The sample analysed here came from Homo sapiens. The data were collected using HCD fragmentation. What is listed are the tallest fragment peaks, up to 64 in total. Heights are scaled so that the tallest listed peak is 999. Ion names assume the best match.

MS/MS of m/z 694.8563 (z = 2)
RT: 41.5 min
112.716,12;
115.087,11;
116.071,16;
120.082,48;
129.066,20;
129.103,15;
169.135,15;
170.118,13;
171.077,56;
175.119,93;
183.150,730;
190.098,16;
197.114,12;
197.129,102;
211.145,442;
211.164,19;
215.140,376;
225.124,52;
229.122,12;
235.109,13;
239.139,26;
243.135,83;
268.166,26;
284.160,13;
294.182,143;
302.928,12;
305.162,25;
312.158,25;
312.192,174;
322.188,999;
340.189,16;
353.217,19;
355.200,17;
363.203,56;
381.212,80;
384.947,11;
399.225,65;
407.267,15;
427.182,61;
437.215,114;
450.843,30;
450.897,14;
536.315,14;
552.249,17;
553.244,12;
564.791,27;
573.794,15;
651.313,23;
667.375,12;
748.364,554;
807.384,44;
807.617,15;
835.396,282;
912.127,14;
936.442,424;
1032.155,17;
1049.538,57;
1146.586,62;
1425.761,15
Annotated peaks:
immonium F	120.082
internal PV-CO	169.135
y1	175.119
internal LP-CO	183.150
internal PV	197.129
internal LP	211.145
a2	215.140
b2-H2O	225.124
b2	243.135
internal SPV	284.160
y2-NH3	305.162
internal PVD	312.158
a3	312.192
y2	322.188
b3	340.189
internal PLTS	399.225
internal PVDD	427.182
y3	437.215
b5-H2O	536.315
y4	552.249
y10-H2O²⁺	564.791
y10²⁺	573.794
y5	651.313
y6	748.364
y7	835.396
y8	936.442
y9	1049.538
y10	1146.586
Rank 1: ELPLTSPVDDFR, 99%
Molecular formula: C62H97N15O21; Mass error: -0.2 ppm; Intensity explained: 86%; Backbone bonds with an ion: 10 of 11; Protein: Occludin (OCLN, Q16625); Location: 353-364; Protein's organism: Homo sapiens